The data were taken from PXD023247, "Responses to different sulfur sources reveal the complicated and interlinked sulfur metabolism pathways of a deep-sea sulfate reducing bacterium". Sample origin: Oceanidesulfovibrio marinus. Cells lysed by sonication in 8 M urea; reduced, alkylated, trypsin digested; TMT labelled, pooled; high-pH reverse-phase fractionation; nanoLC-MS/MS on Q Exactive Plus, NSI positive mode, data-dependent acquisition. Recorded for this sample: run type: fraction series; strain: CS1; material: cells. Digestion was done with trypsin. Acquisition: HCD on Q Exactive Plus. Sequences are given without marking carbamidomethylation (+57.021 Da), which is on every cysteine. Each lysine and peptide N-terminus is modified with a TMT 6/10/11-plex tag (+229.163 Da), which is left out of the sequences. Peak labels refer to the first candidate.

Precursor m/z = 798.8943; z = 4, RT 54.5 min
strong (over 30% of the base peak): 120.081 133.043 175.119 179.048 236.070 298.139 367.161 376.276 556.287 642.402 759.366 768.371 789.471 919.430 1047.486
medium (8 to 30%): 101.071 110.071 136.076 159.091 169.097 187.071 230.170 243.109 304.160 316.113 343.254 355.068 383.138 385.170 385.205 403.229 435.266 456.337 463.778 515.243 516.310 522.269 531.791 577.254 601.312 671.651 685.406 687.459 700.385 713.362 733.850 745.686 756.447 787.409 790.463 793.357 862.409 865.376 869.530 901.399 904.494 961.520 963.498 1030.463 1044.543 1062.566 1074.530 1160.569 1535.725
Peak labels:
Q immonium: 101.071
F immonium: 120.081
C(cam) immonium: 133.043
y1: 175.119
whole tag: 230.170
internal-AGN: 243.109
internal-PAE: 298.139
y2: 304.160
b1: 343.254
internal-PAES: 385.170
y3: 403.229
b2: 456.337
y9-H2O++: 515.243
y4: 516.310
b4: 642.402
b5: 789.471
y7: 862.409
b6: 904.494
y8: 919.430
b7: 961.520
y9-NH3: 1030.463
b8-H2O: 1044.543
y9: 1047.486
b8: 1062.566
y10: 1160.569
b13: 1535.725
Interpretation: ILGEFN[Deamidated]GTCAGNAPAESLLQGGCELVER, very likely
Formula: C132[13C]4H219N36[15N]O47S2
Share of listed intensity explained: 49%
Bond coverage: 16 of 27
Precursor neutral mass: 3191.548 Da
Order not shown by the fragments: G3-E4, C9-A13, P14-L18, G22-E24